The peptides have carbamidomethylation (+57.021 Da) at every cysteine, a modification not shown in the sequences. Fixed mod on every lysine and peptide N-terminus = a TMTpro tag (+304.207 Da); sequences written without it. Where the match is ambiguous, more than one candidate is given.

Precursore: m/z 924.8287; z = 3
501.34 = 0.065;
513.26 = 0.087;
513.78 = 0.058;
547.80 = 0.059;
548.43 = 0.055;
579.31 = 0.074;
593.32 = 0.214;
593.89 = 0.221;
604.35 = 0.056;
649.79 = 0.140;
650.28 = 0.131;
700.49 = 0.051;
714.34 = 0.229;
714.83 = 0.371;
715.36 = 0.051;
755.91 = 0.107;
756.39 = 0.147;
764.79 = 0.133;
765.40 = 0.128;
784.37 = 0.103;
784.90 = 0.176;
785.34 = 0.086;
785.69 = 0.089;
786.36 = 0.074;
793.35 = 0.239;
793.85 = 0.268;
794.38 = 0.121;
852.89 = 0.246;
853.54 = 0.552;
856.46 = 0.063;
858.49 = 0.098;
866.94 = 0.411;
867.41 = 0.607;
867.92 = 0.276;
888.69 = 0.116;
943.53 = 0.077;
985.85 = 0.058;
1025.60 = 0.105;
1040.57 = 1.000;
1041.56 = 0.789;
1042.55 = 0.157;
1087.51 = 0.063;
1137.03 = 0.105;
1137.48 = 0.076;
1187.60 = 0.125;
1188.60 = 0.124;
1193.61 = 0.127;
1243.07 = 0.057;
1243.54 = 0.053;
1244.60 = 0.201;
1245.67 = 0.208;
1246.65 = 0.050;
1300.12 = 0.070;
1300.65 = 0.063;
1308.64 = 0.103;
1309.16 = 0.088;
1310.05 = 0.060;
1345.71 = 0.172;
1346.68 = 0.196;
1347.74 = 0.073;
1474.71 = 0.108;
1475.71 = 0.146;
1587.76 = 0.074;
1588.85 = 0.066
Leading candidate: LVLSNGHCLETGFPSAGQVIVNR (prob. 99%)
PTMs: only the fixed ones
Molecular formula: C115[13C]7H199N33[15N]2O36S
Theoretical neutral mass: 2771.4713 Da
Explained intensity: 50%
Source protein: Serine protease (KY5_7358c, A0A291QLI5)
Peptide ends: one end was not made by the enzyme
Identified fragments: 501.34 = y4, 513.26 = b7^2+, 593.32 = b8^2+, 649.79 = b9^2+, 714.83 = b10^2+, 755.91 = b11-H2O^2+, 764.79 = b11^2+, 784.37 = b12-H2O^2+, 793.85 = b12^2+, 856.46 = y8, 867.41 = b13^2+, 888.69 = b6, 943.53 = y9, 1025.60 = b7, 1040.57 = y10, 1041.56 = y10 M+1, 1137.03 = b19^2+, 1187.60 = y11, 1193.61 = b20^2+, 1244.60 = y12, 1345.71 = y13, 1474.71 = y14, 1587.76 = y15, 1588.85 = y15 M+1

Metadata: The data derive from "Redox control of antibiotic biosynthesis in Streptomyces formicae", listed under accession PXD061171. Derived from Streptomyces formicae. Sample conditions: material: whole-cell biomass; medium: SFM agar; time: 5 days growth. Protease: trypsin. Data were collected with CID fragmentation on Orbitrap Eclipse. Fragment m/z values are accurate only to about 0.5.